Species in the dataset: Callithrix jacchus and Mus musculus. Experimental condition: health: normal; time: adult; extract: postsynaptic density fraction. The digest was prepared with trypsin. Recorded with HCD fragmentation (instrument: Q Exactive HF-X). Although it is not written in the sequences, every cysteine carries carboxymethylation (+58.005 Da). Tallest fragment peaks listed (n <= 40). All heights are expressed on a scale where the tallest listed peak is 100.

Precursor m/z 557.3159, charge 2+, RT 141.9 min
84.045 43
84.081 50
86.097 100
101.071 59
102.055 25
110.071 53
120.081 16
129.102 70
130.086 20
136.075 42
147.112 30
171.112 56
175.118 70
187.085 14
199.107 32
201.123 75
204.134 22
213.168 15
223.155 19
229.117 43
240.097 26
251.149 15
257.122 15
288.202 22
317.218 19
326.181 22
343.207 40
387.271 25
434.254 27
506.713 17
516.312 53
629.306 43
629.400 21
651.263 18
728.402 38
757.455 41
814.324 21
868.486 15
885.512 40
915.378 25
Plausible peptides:
#1 VEQQIEVIR [99%]
Monoisotopic mass: 1112.6190 Da
Explained intensity: 47%
Bonds covered: 7 of 8
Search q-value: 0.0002
Residues the ladder does not order: V1-E2
Peaks accounted for:
- imm(E-H2O), 84.045
- imm(L/I), 86.097
- imm(Q), 101.071
- imm(E), 102.055
- y1, 175.118
- a2, 201.123
- b2, 229.117
- y2, 288.202
- y3, 387.271
- y7-H2O 2+, 434.254
- y4, 516.312
- y5, 629.400
- y6, 757.455
- y7-NH3, 868.486
- y7, 885.512